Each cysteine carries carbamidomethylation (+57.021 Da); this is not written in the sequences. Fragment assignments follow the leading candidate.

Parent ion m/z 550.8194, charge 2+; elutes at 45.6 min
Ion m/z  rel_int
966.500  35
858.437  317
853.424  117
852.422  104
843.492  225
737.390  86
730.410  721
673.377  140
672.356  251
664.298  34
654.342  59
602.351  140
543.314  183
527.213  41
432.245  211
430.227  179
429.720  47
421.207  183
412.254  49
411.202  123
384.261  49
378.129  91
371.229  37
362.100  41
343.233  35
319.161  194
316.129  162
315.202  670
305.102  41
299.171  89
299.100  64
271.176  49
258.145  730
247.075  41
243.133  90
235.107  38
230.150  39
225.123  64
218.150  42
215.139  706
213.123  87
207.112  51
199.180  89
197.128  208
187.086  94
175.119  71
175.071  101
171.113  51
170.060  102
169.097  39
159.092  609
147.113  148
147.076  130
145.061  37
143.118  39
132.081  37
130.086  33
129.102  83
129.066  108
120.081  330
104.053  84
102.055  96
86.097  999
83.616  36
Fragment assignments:
147.113: y1 +K
319.161: y3 +GD
432.245: y4 +I
602.351: y6 +GI
730.410: y8 +GA
843.492: y9 +L
145.061: b2 +SG
258.145: b3 +L
371.229: b4 +L
129.102: y1-H2O
130.086: y1-NH3
230.150: a3
343.233: a4
299.171: int. LGAG
86.097: imm L/I
Peptide matches:
#1 SGLLGAGIIGDK | 99%
Molecular formula: C48H85N13O16 | Calculated monoisotopic mass: 1099.6237 Da | Cleavages seen: 7 of 11 | Protein: Uncharacterized protein (PSYICH_LOCUS2887, A0A9P0G8D1) | Location: 19-30 | Observed mass: 1099.624 Da | Peptide ends: one end was not made by the enzyme | Residues the ladder does not order: S1-G2, G5-A6, G7-I8, G10-D11

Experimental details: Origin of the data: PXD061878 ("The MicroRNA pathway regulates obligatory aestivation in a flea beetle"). Biological source: Psylliodes chrysocephalus. Conditions of this sample: material: whole body, adult females (pool of 4). Digestion: trypsin. Instrument: Q Exactive (fragmentation by HCD).